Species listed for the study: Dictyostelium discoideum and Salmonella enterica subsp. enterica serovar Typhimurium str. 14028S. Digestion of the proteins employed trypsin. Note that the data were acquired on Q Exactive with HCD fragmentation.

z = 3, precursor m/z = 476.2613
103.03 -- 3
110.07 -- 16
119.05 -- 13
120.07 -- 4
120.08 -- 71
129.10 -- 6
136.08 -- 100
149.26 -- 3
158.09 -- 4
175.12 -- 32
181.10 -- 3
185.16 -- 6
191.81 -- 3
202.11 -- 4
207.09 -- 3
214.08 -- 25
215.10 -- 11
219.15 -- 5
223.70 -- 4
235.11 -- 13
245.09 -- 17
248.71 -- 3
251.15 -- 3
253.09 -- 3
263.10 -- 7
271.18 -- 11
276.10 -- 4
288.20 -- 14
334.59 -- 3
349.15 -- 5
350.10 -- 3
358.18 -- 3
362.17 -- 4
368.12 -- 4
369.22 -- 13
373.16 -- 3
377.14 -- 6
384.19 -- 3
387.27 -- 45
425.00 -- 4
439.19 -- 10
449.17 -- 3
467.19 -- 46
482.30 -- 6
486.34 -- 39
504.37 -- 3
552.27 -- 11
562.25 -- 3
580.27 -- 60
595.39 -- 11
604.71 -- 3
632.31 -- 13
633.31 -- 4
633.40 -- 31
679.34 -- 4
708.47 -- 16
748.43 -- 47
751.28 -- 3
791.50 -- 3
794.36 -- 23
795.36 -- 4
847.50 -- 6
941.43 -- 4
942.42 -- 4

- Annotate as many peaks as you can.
  175.12	y1
288.20	y2
387.27	y3
486.34	y4
633.40	y5
748.43	y6
847.50	y7
253.09	b2
368.12	b3
467.19	b4
580.27	b5
679.34	b6
794.36	b7
941.43	b8
158.09	y1-17
271.18	y2-17
449.17	b4-18
439.19	a4
552.27	a5
215.10	internal DV
235.11	internal DF-28
263.10	internal DF
362.17	internal VDF
110.07	Imm-H
120.08	Imm-F

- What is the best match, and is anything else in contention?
  HDDVLVDFVVIR
Probability correct: 99%

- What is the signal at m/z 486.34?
  m/z 486.34 is assigned as y4, that is, the last 4 residues (VVIR), charge 1+.

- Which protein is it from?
  Isocitrate dehydrogenase [NAD] regulatory subunit B, mitochondrial (idhB, Q54B68, Dictyostelium discoideum), residues 129 to 140.

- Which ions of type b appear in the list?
  b2, b3, b4, b5, b6, b7 and b8.

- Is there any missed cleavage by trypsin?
  None present.